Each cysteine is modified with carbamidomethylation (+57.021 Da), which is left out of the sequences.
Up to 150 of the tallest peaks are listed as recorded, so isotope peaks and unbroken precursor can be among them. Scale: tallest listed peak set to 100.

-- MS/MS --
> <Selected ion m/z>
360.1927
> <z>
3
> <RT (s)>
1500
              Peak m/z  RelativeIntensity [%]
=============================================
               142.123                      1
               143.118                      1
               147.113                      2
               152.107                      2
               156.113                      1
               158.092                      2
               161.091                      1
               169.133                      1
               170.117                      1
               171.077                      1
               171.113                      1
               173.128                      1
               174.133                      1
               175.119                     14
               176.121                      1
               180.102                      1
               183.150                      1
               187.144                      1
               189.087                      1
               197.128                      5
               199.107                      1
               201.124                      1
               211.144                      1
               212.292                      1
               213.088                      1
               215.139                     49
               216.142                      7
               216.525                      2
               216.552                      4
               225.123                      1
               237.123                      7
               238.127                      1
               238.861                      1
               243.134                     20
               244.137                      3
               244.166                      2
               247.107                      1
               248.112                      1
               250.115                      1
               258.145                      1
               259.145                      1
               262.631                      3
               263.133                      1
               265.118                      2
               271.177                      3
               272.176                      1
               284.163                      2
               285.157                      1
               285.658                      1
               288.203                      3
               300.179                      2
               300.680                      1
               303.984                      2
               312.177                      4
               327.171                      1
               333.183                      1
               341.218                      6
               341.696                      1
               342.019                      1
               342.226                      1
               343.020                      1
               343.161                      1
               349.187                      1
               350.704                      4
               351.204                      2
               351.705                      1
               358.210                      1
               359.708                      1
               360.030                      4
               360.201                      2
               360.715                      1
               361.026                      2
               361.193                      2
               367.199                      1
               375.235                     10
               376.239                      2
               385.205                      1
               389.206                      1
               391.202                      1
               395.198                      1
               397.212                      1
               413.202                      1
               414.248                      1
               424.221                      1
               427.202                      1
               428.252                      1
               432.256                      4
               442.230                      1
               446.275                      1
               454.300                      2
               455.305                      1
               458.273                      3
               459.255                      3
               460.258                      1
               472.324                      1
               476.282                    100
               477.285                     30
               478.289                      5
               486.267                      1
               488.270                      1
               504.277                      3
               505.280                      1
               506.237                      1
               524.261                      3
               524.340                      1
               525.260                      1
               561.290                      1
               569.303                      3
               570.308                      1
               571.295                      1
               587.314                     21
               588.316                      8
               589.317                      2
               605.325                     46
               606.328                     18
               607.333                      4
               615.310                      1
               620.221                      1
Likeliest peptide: VPTSGIPDHR
Estimated probability: 90%
Competing matches: none close
PTMs: none | Molecular formula: C46H75N15O15 | Theoretical neutral mass: 1077.5567 Da | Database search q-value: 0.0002 | Observed mass: 1077.556 Da | Residues the ladder does not order: none
Explained peaks: 175.119 y1 +R; 312.177 y2 +H; 427.202 y3 +D; 524.261 y4 +P; 262.631 y4^2+; 391.202 y7^2+ +SGI; 327.171 y9^3+ +PT; 197.128 b2 +VP; 385.205 b4 +TS; 442.230 b5 +G; 158.092 y1-17; 367.199 b4-18; 424.221 b5-18; 169.133 a2; 176.121 y1 13C; 263.133 y4^2+ 13C; 525.260 y4 13C

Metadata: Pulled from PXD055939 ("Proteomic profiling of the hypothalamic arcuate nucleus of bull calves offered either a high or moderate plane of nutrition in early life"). Material from Bos taurus was analysed. Recorded for this sample: material: hypothalamic arcuate nucleus. Protease used: trypsin. Recorded with HCD fragmentation (instrument: Q Exactive HF).